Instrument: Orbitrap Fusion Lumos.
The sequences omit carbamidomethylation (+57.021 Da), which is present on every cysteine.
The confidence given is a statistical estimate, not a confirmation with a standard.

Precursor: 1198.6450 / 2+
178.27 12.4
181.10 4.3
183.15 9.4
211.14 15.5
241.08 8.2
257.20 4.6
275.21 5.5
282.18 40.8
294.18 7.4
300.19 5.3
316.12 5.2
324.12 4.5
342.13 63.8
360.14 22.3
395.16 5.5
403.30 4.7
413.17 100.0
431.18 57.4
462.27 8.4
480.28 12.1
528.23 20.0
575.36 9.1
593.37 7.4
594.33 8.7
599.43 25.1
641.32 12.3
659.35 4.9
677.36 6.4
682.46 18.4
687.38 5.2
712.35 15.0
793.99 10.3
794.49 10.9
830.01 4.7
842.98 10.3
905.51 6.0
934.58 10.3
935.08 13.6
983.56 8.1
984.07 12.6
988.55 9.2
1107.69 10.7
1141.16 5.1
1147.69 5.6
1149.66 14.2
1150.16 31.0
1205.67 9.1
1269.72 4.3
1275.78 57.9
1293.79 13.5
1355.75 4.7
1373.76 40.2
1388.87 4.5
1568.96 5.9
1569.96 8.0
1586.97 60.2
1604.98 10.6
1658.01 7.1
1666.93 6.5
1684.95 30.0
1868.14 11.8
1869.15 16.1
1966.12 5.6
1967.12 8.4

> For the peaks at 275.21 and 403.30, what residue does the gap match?
The spacing comes out at 128.09. That corresponds to lysine (K), residue mass 128.09.

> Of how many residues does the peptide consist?
Peptide length = 22 residues.

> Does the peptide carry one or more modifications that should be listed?
Yes, this peptide has acetylation on the N-terminus and phosphorylation on T17.

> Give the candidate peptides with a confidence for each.
1. [Acetyl]-SETAPLAPTIPAPAEKT[Phospho]PVKKK: confident

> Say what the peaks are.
[(183.15, "int PL-CO"), (211.14, "int PL"), (241.08, "b(2)-H2O+"), (257.20, "y(2)-H2O+"), (275.21, "y(2)+"), (282.18, "int APL"), (342.13, "b(3)-H2O+"), (360.14, "b(3)+"), (403.30, "y(3)+"), (413.17, "b(4)-H2O+"), (431.18, "b(4)+"), (480.28, "int PLAPT"), (528.23, "b(5)+"), (593.37, "int PLAPTI"), (594.33, "int PAPAEK"), (599.43, "y(5)+"), (641.32, "b(6)+"), (682.46, "y(6)-H3PO4+"), (687.38, "y(12)++"), (712.35, "b(7)+"), (793.99, "y(15)-H3PO4++"), (794.49, "y(15)-H3PO4++ isotope"), (842.98, "y(15)++"), (934.58, "y(18)-H3PO4++"), (935.08, "y(18)-H3PO4++ isotope"), (983.56, "y(18)++"), (984.07, "y(18)++ isotope"), (1107.69, "y(10)-H3PO4+"), (1149.66, "prec-H3PO4++"), (1150.16, "prec-H3PO4++ isotope"), (1205.67, "y(10)+"), (1275.78, "y(12)-H3PO4+"), (1355.75, "y(12)-H2O+"), (1373.76, "y(12)+"), (1388.87, "y(13)-H3PO4+"), (1586.97, "y(15)-H3PO4+"), (1658.01, "y(16)-H3PO4+"), (1666.93, "y(15)-H2O+"), (1684.95, "y(15)+"), (1868.14, "y(18)-H3PO4+"), (1869.15, "y(18)-H3PO4+ isotope"), (1966.12, "y(18)+"), (1967.12, "y(18)+ isotope")]

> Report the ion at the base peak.
m/z 413.17, ion b(4)-H2O+, the first 4 residues (SETA), charge 1+ after loss of water.

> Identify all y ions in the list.
y2, y3, y5, y10, y12, y15 and y18.

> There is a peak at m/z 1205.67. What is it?
m/z 1205.67 is identified as y(10)+, representing the last 10 residues (PAEKTPVKKK), charge 1+.